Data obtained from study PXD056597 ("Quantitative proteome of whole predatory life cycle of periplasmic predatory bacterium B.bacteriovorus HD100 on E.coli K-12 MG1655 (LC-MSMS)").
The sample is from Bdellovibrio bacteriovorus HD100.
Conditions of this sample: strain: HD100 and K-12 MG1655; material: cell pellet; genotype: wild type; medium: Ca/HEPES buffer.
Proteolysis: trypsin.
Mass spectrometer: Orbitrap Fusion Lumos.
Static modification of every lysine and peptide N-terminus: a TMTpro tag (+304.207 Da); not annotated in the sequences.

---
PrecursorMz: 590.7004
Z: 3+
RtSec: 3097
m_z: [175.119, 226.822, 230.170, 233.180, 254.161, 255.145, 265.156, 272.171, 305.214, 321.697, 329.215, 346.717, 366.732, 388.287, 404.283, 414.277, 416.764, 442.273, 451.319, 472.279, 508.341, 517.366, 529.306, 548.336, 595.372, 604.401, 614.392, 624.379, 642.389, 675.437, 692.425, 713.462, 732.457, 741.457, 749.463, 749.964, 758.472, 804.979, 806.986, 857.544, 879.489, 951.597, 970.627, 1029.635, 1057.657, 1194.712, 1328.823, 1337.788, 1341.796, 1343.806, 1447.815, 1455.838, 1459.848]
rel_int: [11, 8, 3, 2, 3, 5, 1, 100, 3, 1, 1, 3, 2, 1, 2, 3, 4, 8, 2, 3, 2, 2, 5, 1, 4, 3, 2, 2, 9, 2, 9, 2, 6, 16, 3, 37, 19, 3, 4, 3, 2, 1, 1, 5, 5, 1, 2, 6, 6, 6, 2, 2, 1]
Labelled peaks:
175.119 y1 +R
272.171 y2 +P
1029.635 y6
1328.823 y9 +SLV
442.273 b1 +H
529.306 b2 +S
265.156 b2++
642.389 b3 +L
321.697 b3++
741.457 b4 +V
951.597 b6 +PL
749.964 b8++ +KD
254.161 y2-H2O
255.145 y2-NH3
624.379 b3-H2O
414.277 a1
614.392 a3
713.462 a4
548.336 internal KD
758.472 internal PLKD
305.214 cleaved tag
Sequence: HSLVPLKDPR
Estimated confidence: 99%
Monoisotopic mass: 1769.0809 Da
Precursor error: -0.9 ppm
Measured neutral mass: 1769.079 Da
Probably mixed in: VLSAGM[+15.9949]QAPSGK, 3+, precursor 590.67. Ions: y1 451.319, y2 508.341, b2 517.366, y3 595.372, b3 604.401, b4 675.437, y4 692.425, b5 732.457, b6 879.489